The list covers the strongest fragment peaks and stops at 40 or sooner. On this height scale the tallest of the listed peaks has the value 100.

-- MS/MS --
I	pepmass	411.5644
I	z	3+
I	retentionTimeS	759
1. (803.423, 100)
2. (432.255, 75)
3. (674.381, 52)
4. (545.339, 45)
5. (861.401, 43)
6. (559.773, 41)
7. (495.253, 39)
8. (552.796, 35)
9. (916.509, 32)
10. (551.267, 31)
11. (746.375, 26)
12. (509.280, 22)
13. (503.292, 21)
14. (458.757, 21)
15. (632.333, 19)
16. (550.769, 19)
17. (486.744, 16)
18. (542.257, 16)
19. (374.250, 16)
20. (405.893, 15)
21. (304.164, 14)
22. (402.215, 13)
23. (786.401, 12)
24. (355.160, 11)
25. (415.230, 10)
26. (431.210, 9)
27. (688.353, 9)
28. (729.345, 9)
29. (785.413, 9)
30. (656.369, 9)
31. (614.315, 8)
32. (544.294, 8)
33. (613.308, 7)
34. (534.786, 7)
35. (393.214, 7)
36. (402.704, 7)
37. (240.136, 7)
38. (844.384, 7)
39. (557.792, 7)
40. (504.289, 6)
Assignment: KSTIEEIKER
How sure: 0.99
Could also be: none
Chemical formula: C52H93N15O19
Calculated monoisotopic mass: 1231.6772 Da
Share of listed intensity explained: 57%
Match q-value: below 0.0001
Assigned peaks: 304.164 = y2 | 432.255 = y3 | 545.339 = y4 | 674.381 = y5 | 803.423 = y6 | 402.215 = y6 2+ | 916.509 = y7 | 458.757 = y7 2+ | 509.280 = y8 2+ | 552.796 = y9 2+ | 688.353 = b6 | 415.230 = y3-NH3 | 656.369 = y5-H2O | 785.413 = y6-H2O | 786.401 = y6-NH3 | 393.214 = y6-H2O 2+ | 405.893 = precursor-NH3 3+ | 431.210 = internal-STIE

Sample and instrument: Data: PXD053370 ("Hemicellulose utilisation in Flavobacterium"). Sample from Flavobacterium sp. F52. The sample: strain: DSM2064 (UW101); material: whole cells; medium: minimal A medium with xyloglucan. Enzymatic digestion was performed using trypsin. The experiment used Orbitrap Fusion as its mass spectrometer.